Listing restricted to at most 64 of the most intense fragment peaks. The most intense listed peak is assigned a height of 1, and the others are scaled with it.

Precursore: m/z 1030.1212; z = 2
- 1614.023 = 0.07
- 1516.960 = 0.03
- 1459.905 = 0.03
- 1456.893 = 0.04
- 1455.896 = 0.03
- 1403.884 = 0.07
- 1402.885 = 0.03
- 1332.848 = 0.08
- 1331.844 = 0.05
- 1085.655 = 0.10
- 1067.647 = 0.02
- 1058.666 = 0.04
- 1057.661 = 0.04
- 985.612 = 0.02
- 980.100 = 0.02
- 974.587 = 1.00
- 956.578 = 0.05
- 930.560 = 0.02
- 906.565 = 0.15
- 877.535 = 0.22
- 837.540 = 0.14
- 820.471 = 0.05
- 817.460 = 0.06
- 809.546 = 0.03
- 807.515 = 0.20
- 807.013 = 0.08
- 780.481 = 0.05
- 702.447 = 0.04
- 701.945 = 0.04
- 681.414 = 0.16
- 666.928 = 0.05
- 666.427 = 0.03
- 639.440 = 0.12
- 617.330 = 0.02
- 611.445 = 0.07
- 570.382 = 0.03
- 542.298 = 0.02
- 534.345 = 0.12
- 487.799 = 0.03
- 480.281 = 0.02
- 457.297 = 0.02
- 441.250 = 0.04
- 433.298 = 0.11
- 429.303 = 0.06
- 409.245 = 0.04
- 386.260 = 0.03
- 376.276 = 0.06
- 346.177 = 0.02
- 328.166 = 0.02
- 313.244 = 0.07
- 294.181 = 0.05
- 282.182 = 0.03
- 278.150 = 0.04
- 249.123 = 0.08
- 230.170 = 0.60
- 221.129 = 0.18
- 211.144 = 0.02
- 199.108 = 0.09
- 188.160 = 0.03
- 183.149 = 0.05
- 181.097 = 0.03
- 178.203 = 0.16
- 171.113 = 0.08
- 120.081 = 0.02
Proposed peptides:
1. TFPTPIAK(+229.16)PPVFTGK(+229.16): very strong
Modified residues: a TMT 6/10/11-plex tag on K8 and a TMT 6/10/11-plex tag on K15
Calculated monoisotopic mass: 2058.2283 Da
Mass error: -0.2 ppm
Matched intensity: 76%
Bond coverage: 12 of 14
Species: Mus musculus
Identified fragments: immonium F at 120.08, int PT-CO at 171.11, int PT-H2O at 181.10, int PI-CO at 183.15, int PT at 199.11, int PI at 211.14, a2 at 221.13, intact tag at 230.17, b2 at 249.12, int PIA at 282.18, int PPV at 294.18, b3-H2O at 328.17, b3 at 346.18, y1 at 376.28, int PTPI at 409.25, int AK(+229.16) at 429.30, y2 at 433.30, int PPVF at 441.25, int PTPIA at 480.28, y7^2+ at 487.80, y3 at 534.35, int PPVFT at 542.30, int PIAK(+229.16) at 639.44, y8^2+ at 666.43, y8^2+ M+1 at 666.93, y4 at 681.41, y9^2+ at 701.95, y9^2+ M+1 at 702.45, y5 at 780.48, y11^2+ at 807.01, int PTPIAK(+229.16) at 837.54, y6 at 877.54, y7-H2O at 956.58, y7 at 974.59, a8 at 1057.66, a8 M+1 at 1058.67, b8-H2O at 1067.65, b8 at 1085.66, y8 at 1331.84, y8 M+1 at 1332.85, y9 at 1402.89

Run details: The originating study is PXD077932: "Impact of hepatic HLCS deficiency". Source species: Mus musculus. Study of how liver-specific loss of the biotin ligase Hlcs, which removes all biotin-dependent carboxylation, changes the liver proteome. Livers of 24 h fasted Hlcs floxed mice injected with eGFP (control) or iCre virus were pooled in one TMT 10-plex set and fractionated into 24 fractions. Recorded for this sample: run type: fraction series; material: liver; genotype: Hlcs floxed; time: 24 h fasted; tmt mix: eGFP-injected control and iCre-injected Hlcs liver knockout; fraction: 12. The proteins were cleaved with trypsin. Tandem mass spectra were obtained on Orbitrap Fusion Lumos by means of HCD fragmentation.